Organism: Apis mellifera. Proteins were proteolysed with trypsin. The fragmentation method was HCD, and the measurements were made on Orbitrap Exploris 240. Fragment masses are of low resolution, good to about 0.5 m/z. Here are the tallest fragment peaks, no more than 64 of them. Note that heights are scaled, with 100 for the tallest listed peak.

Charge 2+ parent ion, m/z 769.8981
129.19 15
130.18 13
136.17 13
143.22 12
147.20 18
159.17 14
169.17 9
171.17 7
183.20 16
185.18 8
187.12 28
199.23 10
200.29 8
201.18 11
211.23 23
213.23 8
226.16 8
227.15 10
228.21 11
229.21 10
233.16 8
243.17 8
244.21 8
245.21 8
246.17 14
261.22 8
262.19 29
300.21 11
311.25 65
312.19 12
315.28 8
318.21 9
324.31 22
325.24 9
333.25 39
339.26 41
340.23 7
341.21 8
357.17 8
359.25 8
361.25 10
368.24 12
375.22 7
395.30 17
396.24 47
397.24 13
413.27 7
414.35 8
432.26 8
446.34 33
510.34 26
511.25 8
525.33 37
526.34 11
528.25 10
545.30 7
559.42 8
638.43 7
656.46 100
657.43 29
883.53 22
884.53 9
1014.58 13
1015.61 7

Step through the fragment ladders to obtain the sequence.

Precursor m/z 769.8981, charge 2+, neutral mass 1537.782 Da.

Start at 19.018 (water plus a proton) and follow the y series from the C-terminus:
y1 147.20: +128.18 = K/Q
y2 262.19: +114.99 = D
y3 333.25: +71.06 = A
y4 446.34: +113.09 = L/I
y5 559.42: +113.08 = L/I
y6 656.46: +97.04 = P
y? 1014.58: +358.12 = a stretch that the mass alone does not identify
Between the last y ion and the whole peptide (MH+): 524.21 = a stretch that the mass alone does not identify

Start at 1.007 (a proton) and follow the b series from the N-terminus:
b2 169.17: +168.16 = a gap that may be A + P (this step gives no order)
b3 226.16: +56.99 = G
b4 339.26: +113.10 = L/I
b5 396.24: +56.98 = G
b6 525.33: +129.09 = E

The steps fix <168.16>GLGE<358.12>PLLAD(K/Q), where a mass stands for residues that they leave open. L = Leu or Ile.

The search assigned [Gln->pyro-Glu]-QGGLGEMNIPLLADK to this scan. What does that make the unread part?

[Gln->pyro-Glu]-QG accounts for the 168.16 gap (calc. 168.053).
MNI accounts for the 358.12 gap (calc. 358.167).
The whole peptide comes to 1537.781 Da, against 1537.782 measured.

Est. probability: 99%
Marked peaks: 129.19 (y1-H2O), 147.20 (y1), 169.17 (b2), 226.16 (b3), 244.21 (y2-H2O), 262.19 (y2), 311.25 (a4), 315.28 (y3-H2O), 333.25 (y3), 339.26 (b4), 368.24 (a5), 396.24 (b5), 397.24 (b5 isotope), 446.34 (y4), 525.33 (b6), 526.34 (b6 isotope), 559.42 (y5), 656.46 (y6), 657.43 (y6 isotope), 883.53 (y8 or b9), 1014.58 (y9), 1015.61 (y9 isotope)